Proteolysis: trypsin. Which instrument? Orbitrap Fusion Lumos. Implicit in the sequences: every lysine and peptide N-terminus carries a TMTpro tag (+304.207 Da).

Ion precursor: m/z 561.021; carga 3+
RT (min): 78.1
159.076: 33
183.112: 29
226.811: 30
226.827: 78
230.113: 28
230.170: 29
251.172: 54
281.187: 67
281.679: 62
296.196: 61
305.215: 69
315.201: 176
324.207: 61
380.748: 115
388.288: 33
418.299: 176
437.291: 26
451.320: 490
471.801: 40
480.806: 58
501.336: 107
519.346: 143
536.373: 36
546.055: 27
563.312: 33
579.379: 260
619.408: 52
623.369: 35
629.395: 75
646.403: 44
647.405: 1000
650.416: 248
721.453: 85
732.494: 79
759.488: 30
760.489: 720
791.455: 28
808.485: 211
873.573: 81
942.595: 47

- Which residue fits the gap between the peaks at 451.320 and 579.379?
  Gap: 128.059 | Match: glutamine (Q) | Residue mass: 128.059

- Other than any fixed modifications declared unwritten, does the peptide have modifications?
  Negative.

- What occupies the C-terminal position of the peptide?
  K (lysine).

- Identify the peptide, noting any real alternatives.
  LTQLISAAQK
Estimated confidence: almost certain, 99%

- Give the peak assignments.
  159.076: SA internal | 230.113: TQ internal | 281.679: y2-NH3++ | 305.215: whole tag | 418.299: b1 | 451.320: y1 | 501.336: b2-H2O | 519.346: b2 | 579.379: y2 | 619.408: a3 | 629.395: b3-H2O | 647.405: b3 | 650.416: y3 | 721.453: y4 | 732.494: a4 | 760.489: b4 | 791.455: y5-NH3 | 808.485: y5 | 873.573: b5 | 942.595: b6-H2O

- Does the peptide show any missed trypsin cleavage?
  There are none.

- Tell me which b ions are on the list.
  b1, b2, b3, b4 and b5.